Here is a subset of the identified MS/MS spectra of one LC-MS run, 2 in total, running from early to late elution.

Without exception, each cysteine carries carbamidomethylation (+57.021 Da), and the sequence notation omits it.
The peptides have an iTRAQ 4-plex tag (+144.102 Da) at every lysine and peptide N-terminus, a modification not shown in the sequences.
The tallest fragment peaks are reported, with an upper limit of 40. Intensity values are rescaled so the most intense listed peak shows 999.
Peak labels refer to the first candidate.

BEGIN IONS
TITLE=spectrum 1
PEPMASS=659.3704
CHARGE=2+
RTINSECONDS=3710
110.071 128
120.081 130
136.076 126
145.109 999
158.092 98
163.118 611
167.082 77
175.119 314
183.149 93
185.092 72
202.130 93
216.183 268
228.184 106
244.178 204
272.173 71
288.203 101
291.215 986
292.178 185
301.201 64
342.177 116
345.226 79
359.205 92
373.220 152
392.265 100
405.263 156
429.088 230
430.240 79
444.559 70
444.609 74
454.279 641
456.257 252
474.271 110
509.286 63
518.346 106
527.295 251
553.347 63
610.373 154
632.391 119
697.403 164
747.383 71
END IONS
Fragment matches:
291.215 → y1 +K
454.279 → y2 +Y
553.347 → y3 +V
610.373 → y4 +G
697.403 → y5 +S
244.178 → b1 +V
373.220 → b2 +E
474.271 → b3 +T
456.257 → b3-H2O
747.383 → b6-H2O
216.183 → a1
345.226 → a2
120.081 → F immonium
136.076 → Y immonium
145.109 → intact tag
Sequences that fit:
- VETFSGVYK 98%

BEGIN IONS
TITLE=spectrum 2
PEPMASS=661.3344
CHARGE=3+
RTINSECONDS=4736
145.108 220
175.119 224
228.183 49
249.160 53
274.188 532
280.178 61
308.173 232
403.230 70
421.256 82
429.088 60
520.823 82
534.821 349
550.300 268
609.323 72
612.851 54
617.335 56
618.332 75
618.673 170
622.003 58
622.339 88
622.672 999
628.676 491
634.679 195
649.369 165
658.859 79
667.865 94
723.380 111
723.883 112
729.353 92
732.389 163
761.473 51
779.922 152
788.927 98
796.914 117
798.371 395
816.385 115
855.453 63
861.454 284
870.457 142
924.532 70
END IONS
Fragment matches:
175.119 → y1 +R
274.188 → y2 +V
403.230 → y3 +E
308.173 → b1 +Y
421.256 → b2 +I
550.300 → b3 +E
649.369 → b4 +V
534.821 → b6++ +FK
729.353 → y6-H3PO4
816.385 → y7-H3PO4
618.332 → y9-H3PO4++
667.865 → y10-H3PO4++
732.389 → y11-H3PO4++
788.927 → y12-H3PO4++
612.851 → b8-H3PO4++
855.453 → b12-H3PO4++
280.178 → a1
628.676 → p-H3PO4+++
145.108 → intact tag
Sequences that fit:
- YIEVFKSS[Phospho]QEEVR 95%

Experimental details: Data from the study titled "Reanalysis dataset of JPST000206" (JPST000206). Sample source (organism): Homo sapiens. Experimental condition: strain: HCT116; material: cells; extract: IMAC phosphopeptide enrichment; itraq mix: metastatic clone (116, 117) and non-metastatic parent clone (114, 115). Proteolysis was carried out with trypsin. The mass spectrometer was LTQ Orbitrap Velos.